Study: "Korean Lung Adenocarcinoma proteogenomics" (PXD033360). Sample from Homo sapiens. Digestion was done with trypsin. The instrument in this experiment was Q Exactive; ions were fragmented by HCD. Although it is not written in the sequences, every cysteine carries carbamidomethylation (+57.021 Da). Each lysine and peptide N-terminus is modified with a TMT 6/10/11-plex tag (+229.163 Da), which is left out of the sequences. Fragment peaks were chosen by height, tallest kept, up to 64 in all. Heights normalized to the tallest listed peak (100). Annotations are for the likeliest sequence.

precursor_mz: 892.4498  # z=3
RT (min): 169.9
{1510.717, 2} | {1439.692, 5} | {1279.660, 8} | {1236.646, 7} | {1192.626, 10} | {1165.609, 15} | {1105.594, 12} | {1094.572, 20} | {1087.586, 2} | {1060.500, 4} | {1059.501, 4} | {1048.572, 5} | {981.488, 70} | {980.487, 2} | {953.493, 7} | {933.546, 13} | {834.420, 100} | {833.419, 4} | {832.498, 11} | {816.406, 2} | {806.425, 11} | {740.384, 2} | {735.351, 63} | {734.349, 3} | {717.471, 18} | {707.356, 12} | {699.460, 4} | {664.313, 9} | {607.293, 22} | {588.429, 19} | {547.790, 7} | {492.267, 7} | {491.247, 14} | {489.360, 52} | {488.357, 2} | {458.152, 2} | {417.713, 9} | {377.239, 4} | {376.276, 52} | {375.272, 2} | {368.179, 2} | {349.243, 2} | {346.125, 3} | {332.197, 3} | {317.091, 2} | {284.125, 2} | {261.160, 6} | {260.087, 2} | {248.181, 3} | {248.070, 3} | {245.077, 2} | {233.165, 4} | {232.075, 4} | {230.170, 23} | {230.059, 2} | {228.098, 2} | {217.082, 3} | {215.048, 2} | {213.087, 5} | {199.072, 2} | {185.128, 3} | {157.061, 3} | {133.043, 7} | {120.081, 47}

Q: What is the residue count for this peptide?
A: It contains 21 residues.

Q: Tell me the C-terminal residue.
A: Lysine, written K.

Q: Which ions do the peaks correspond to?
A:
376.276,y1 +K
489.360,y2 +L
588.429,y3 +V
717.471,y4 +E
832.498,y5 +D
933.546,y6 +T
1048.572,y7 +D
1105.594,y8 +G
1192.626,y9 +S
1279.660,y10 +S
1439.692,y11 +C
1510.717,y12 +A
377.239,b1 +F
492.267,b2 +D
607.293,b3 +D
664.313,b4 +G
735.351,b5 +A
834.420,b6 +V
981.488,b7 +F
1094.572,b8 +L
1165.609,b9 +A
1236.646,b10 +A
699.460,y4-H2O
1087.586,y8-H2O
816.406,b6-H2O
349.243,a1
707.356,a5
806.425,a6
953.493,a7
185.128,int LA
199.072,int DT-H2O
217.082,int DT
230.059,int CS-H2O
232.075,int AC
233.165,int FL-CO
245.077,int DE
248.070,int CS
260.087,int SGD
261.160,int FL
332.197,int FLA
346.125,int TDE
120.081,immonium F
133.043,immonium C(cam)
230.170,cleaved tag

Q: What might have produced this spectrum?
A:
  FDDGAVFLAACSSGDTDEVLK - 99%

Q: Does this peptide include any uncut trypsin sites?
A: None were missed.

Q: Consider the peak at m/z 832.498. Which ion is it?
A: You are looking at y5 at m/z 832.498, which corresponds to the last 5 residues (DEVLK), charge 1+.

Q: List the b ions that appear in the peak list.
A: b1, b2, b3, b4, b5, b6, b7, b8, b9 and b10.

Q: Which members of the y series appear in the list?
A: y1, y2, y3, y4, y5, y6, y7, y8, y9, y10, y11 and y12.